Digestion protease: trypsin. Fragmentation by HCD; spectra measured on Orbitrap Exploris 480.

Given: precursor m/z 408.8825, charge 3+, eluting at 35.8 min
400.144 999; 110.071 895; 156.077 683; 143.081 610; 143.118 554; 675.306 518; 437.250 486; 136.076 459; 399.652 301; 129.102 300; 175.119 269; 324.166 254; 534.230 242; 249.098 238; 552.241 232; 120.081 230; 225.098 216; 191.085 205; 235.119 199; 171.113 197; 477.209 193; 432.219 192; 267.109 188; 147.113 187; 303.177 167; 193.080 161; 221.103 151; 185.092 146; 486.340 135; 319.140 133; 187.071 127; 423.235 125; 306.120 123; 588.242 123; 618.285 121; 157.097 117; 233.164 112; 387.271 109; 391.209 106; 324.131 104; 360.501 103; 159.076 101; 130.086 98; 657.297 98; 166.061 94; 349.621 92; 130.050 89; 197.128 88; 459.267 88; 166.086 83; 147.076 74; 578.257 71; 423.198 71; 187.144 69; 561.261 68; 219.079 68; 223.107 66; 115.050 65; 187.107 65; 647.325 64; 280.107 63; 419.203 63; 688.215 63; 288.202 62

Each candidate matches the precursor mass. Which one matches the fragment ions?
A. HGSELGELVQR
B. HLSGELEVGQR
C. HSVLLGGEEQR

HSVLLGGEEQR, listed as C. Totals of matched b and y ions: 2 for A, 3 for B and 9 for C.

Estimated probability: 99%
Marked peaks:
  110.071 Imm-H
  175.119 y1
  225.098 b2
  303.177 y2
  324.166 b3
  432.219 y3
  437.250 b4
  561.261 y4
  618.285 y5
  657.297 y6-18
  675.306 y6